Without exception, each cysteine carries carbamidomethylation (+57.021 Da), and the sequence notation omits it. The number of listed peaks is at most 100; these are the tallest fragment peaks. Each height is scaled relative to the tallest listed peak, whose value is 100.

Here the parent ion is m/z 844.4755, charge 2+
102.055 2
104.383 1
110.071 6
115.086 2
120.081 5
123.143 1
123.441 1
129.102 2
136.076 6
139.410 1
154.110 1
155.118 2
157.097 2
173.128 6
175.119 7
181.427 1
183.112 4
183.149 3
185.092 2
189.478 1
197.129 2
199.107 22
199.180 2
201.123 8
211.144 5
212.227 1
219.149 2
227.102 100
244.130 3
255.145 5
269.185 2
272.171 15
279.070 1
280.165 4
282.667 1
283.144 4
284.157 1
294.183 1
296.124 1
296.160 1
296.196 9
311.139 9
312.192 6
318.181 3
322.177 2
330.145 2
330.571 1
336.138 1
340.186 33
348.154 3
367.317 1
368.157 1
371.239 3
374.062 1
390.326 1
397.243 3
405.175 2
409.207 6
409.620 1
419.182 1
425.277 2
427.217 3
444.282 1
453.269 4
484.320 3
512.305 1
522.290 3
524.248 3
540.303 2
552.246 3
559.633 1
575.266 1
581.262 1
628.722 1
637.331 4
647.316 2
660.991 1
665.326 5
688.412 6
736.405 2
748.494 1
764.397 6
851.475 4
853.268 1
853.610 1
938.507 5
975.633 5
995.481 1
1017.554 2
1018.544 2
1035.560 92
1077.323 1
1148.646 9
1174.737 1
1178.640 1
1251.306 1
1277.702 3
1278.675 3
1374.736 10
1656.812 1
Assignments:
y1 +R 175.119
y2 +P 272.171
y3 +V 371.239
y4 +L 484.320
y6 +GF 688.412
y7 +Y 851.475
y8 +S 938.507
y9 +P 1035.560
y10 +I 1148.646
y12 +PE 1374.736
b2 +LS 201.123
b5 +LPE 540.303
y2-17 255.145
y9-18 1017.554
b2-18 183.112
b3-18 296.196
b5-18 522.290
a2 173.128
a5 512.305
int. GFL 318.181
int. LPE-18 322.177
int. PSY-18 330.145
int. LPE 340.186
int. PSY 348.154
int. YGF 368.157
int. PSYG 405.175
int. SLPE 427.217
int. LPEI 453.269
int. PSYGF 552.246
int. PSYGFL 665.326
immonium E 102.055
immonium F 120.081
immonium Y 136.076
Possible identities: {"LSLPEIPSYGFLVPR": "confident"}
PTMs: none; Precursor error: +1.2 ppm; Share of listed intensity explained: 50%; Cleavages seen: 11 of 14; Protein match: Cas scaffolding protein family member 4 (CASS4, Q9NQ75); Position in protein: 304-318; Neutral mass: 1686.936 Da; Stretches of unproven order: L1-S2, P4-E5, G10-F11

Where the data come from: The sample under study is from Homo sapiens. The sample: clinical group: histologically normal; time: adult; material: platelets; extract: basic reversed-phase peptide fractionation; method: basic reversed-phase fractionation, LTQ Orbitrap Velos; fraction: 04. Digestion protease: trypsin. Method used for fragmentation: HCD.